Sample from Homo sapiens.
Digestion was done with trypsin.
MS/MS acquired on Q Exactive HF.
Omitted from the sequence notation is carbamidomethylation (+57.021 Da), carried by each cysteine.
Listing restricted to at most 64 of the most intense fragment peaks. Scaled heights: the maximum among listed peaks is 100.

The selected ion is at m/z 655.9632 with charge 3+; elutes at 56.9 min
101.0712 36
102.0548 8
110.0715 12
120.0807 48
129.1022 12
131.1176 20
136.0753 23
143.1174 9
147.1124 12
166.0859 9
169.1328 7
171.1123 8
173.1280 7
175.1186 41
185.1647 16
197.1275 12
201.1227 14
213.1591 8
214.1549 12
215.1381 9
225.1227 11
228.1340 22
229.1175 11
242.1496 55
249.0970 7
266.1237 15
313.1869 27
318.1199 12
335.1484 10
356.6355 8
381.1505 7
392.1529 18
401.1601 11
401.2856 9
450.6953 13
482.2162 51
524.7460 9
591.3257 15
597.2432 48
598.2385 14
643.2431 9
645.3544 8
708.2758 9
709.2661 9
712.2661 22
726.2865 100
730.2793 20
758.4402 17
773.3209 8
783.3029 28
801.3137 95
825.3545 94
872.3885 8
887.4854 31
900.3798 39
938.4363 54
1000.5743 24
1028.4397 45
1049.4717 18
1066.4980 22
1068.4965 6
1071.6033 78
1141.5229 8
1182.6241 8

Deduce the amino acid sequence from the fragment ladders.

Precursor: m/z 655.9632; charge: 3+; neutral mass: 1964.868 Da.

Take water plus a proton (19.018) as the start and read the y series from the C-terminus:
y1 175.1186: +156.1008 = R
y2 335.1484: +160.0298 = C(+57.02)
y3 482.2162: +147.0678 = F
y4 597.2432: +115.0270 = perhaps D
y5 726.2865: +129.0433 = E
y6 825.3545: +99.0680 = V
y7 938.4363: +113.0818 = L/I
y8 1066.4980: +128.0617 = Q
From the last y ion to the intact peptide (MH+): 899.38 = a stretch that the mass alone does not identify

The b-ion series, read from the N-terminus, with a start of 1.007 (one proton):
b2 266.1237: +265.1164 = tentatively H + Q, order unknown
b3 381.1505: +115.0268 = D
b5 643.2431: +262.0926 = tentatively D + F, or M + M, order unknown
b6 730.2793: +87.0362 = S
b7 801.3137: +71.0344 = A
b8 900.3798: +99.0661 = V
b9 1028.4397: +128.0599 = Q
b10 1141.5229: +113.0832 = L/I

Putting the steps together: <265.1164>D<262.0926>SAVQLVE<115.0270>FCR. This is not a full sequence. I and L are not distinguished.

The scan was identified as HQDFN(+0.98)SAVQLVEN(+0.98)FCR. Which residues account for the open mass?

Gap 265.1164 -> HQ (265.117)
Gap 262.0926 -> FN(+0.98) (262.095)
Gap 115.0270 -> N(+0.98) (115.027)
Calculated mass 1964.869 Da; observed 1964.868 Da.

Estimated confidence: 95%
Peak identities: y1 at 175.1186; y2 at 335.1484; y3 at 482.2162; y4 at 597.2432; y5 at 726.2865; y6 at 825.3545; y7 at 938.4363; y8 at 1066.4980; b2 at 266.1237; b3 at 381.1505; b5 at 643.2431; b6 at 730.2793; b7 at 801.3137; b7^2+ at 401.1601; b8 at 900.3798; b8^2+ at 450.6953; b9 at 1028.4397; b10 at 1141.5229; y2-NH3 at 318.1199; y5-H2O at 708.2758; y8-NH3 at 1049.4717; y8-H2O^2+ at 524.7460; b2-NH3 at 249.0970; b6-H2O at 712.2661; b6-H2O^2+ at 356.6355; b7-H2O at 783.3029; b7-H2O^2+ at 392.1529; a7 at 773.3209; a8 at 872.3885; internal AV-CO at 143.1174; internal AV at 171.1123; internal LV-CO at 185.1647; internal VE-CO at 201.1227; internal LV at 213.1591; internal QL-CO at 214.1549; internal VQ at 228.1340; internal VE at 229.1175; internal QL at 242.1496; imm. Q at 101.0712; imm. E at 102.0548; imm. H at 110.0715; imm. F at 120.0807